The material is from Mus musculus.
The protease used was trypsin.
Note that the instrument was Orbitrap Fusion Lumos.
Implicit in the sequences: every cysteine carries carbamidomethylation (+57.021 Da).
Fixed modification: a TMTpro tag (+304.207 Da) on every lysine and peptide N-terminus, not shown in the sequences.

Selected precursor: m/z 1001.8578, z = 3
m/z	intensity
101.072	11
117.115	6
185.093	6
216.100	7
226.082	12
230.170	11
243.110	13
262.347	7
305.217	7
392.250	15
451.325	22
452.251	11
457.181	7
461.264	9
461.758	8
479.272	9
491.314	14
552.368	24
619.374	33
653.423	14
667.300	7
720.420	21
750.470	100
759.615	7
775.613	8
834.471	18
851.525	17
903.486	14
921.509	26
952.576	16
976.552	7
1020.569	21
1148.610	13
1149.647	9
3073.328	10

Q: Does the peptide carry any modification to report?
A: Negative.

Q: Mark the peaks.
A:
y1 +K: 451.325
y2 +T: 552.368
y3 +T: 653.423
y4 +P: 750.470
y5 +T: 851.525
y6 +T: 952.576
b1 +S: 392.250
b2 +V: 491.314
b3 +Q: 619.374
b4 +T: 720.420
b5 +N: 834.471
b6 +S: 921.509
b7 +V: 1020.569
b8 +Q: 1148.610
y8-H2O: 1149.647
b6-H2O: 903.486
internal TN: 216.100
internal QN: 243.110
Q immonium: 101.072
cleaved tag: 305.217

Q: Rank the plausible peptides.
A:
* SVQTNSVQNQGSSSQNTTTPTTK - 99%

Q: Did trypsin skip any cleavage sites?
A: None.